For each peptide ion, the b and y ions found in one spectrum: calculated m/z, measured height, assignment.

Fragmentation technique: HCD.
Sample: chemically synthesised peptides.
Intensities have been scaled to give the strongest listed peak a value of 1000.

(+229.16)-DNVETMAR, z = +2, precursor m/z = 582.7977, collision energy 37
(175.119) 1000 (y1)
(246.156) 60 (y2)
(345.197) 630 (b1)
(377.197) 50 (y3)
(459.240) 160 (b2)
(478.244) 220 (y4)
(558.308) 200 (b3)
(607.287) 70 (y5)
(687.351) 330 (b4)
(706.355) 100 (y6)
(788.399) 330 (b5)
(820.398) 440 (y7)
(919.439) 140 (b6)
(990.476) 120 (b7)

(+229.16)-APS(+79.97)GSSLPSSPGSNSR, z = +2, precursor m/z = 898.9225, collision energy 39
(175.119) 170 (y1)
(262.151) 40 (y2)
(301.207) 1000 (b1)
(617.300) 240 (y6)
(704.332) 80 (y7)
(791.364) 40 (y8)
(888.417) 500 (y9)
(1001.501) 70 (y10)
(1088.533) 60 (y11)
(1232.587) 110 (y13)

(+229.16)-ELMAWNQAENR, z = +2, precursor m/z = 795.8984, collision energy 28
(175.119) 380 (y1)
(289.162) 940 (y2)
(359.213) 1000 (b1)
(418.204) 70 (y3)
(472.297) 750 (b2)
(489.242) 150 (y4)
(603.337) 670 (b3)
(617.300) 140 (y5)
(674.374) 810 (b4)
(731.343) 250 (y6)
(860.454) 420 (b5)
(917.422) 410 (y7)
(974.497) 230 (b6)
(988.460) 570 (y8)
(1102.555) 190 (b7)
(1119.500) 460 (y9)
(1173.592) 170 (b8)
(1232.584) 610 (y10)
(1302.635) 460 (b9)
(1416.678) 150 (b10)

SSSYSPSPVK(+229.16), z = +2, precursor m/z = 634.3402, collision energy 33
(175.071) 40 (b2)
(262.103) 40 (b3)
(376.276) 220 (y1)
(378.744) 160 (y5 2+)
(422.260) 90 (y6 2+)
(425.167) 40 (b4)
(475.344) 50 (y2)
(512.199) 60 (b5)
(572.397) 590 (y3)
(659.429) 160 (y4)
(696.284) 10 (b7)
(756.482) 1000 (y5)
(843.514) 260 (y6)
(1006.577) 20 (y7)

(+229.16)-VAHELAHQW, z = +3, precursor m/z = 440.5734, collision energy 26
(205.097) 180 (y1)
(269.171) 700 (b3 2+)
(271.130) 10 (y4 2+)
(329.239) 120 (b1)
(333.156) 150 (y2)
(333.692) 720 (b4 2+)
(390.234) 390 (b5 2+)
(400.276) 1000 (b2)
(425.753) 500 (b6 2+)
(460.722) 20 (y7 2+)
(470.215) 140 (y3)
(494.282) 750 (b7 2+)
(496.241) 20 (y8 2+)
(537.335) 420 (b3)
(541.252) 160 (y4)
(558.312) 440 (b8 2+)
(654.336) 230 (y5)
(666.377) 220 (b4)
(779.461) 330 (b5)
(783.378) 210 (y6)
(850.498) 940 (b6)
(987.557) 20 (b7)